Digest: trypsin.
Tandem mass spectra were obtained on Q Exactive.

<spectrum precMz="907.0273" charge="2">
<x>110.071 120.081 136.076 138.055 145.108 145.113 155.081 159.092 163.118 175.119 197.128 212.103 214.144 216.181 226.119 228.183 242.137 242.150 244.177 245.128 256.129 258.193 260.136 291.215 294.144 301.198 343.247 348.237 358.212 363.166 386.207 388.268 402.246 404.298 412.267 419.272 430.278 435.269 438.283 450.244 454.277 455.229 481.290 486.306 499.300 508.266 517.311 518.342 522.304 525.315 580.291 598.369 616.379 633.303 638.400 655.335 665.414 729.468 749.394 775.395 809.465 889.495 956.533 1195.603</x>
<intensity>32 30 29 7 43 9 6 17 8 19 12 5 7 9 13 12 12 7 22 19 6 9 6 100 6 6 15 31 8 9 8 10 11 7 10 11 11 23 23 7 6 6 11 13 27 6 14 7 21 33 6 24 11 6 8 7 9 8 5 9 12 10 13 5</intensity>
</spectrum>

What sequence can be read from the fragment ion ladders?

The precursor, m/z 907.0273 with charge state 2+, has neutral mass 1812.040 Da.

y ladder, read from the C-terminal end, beginning with water plus a proton (19.018):
y1 291.215: +272.197 = K(+144.10)
y2 438.283: +147.068 = F
y3 525.315: +87.032 = S
y4 638.400: +113.085 = L/I
y6 809.465: +171.065 = a gap that may be G + N (this step gives no order)
y7 956.533: +147.068 = F
Gap between the last y ion and the whole peptide (MH+): 856.51 = a stretch of undetermined residues

b ions in order from the N-terminus, measured from a proton (1.007):
b1 244.177: +243.170 = V with the terminal +144.10
b2 343.247: +99.070 = V
b3 430.278: +87.031 = S
b4 517.311: +87.033 = S
b5 616.379: +99.068 = V
b6 729.468: +113.089 = L/I

Between the cleavages of b 729.468 and y 956.533, by the precursor mass: 128.05 = Q

So far the sequence reads [iTRAQ4plex]-VVSSVLQF<gap 171.065>LSFK[iTRAQ4plex], with masses in place of the unread parts. L = Leu or Ile.

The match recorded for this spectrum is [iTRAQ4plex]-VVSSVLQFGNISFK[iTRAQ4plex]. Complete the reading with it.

171.065 Da is GN, whose residues add up to 171.064.
The peptide's calculated mass is 1812.039 Da.

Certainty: very high, 99%
Peak assignments: 291.22 [y1]; 145.11 [whole tag]; 525.32 [y3]; 120.08 [imm F]; 499.30 [b4-H2O]; 598.37 [b5-H2O]; 438.28 [y2]; 244.18 [b1]; 343.25 [b2]; 517.31 [b4]; 956.53 [y7]; 809.47 [y6]; 616.38 [b5]; 430.28 [b3]; 412.27 [b3-H2O]; 216.18 [a1]; 729.47 [b6]; 638.40 [y4]; 242.15 [int LQ]